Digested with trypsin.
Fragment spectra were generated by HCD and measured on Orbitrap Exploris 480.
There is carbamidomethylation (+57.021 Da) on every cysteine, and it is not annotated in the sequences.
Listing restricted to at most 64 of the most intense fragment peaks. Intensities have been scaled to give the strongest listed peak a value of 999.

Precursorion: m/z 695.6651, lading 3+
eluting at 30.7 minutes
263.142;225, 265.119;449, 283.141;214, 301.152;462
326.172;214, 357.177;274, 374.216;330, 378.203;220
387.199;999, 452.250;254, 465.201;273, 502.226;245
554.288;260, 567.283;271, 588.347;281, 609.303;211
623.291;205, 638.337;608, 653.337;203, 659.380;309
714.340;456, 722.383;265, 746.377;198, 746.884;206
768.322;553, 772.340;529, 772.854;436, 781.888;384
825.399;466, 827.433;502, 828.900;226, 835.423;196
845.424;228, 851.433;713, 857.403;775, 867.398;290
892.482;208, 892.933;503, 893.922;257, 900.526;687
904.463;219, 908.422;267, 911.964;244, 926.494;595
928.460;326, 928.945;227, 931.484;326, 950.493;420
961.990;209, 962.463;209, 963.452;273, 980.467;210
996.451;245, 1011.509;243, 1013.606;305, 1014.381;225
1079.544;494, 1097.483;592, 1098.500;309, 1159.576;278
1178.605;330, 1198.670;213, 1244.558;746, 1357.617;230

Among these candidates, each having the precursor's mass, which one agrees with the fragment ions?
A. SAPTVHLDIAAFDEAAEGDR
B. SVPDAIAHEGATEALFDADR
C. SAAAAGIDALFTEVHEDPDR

C - SAAAAGIDALFTEVHEDPDR. Series b and y, matched ions: 1 for A, 0 for B and 14 for C.

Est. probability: 0.99
Fragment annotation: b4-H2O (283.141); b4 (301.152); AGID internal (357.177); y3 (387.199); y4 (502.226); y6 (768.322); y13++ (772.340); y14++ (828.900); y15++ (857.403); y7 (867.398); y16++ (892.933); y17++ (928.460); y8 (996.451); y9 (1097.483); y10 (1244.558); y11 (1357.617)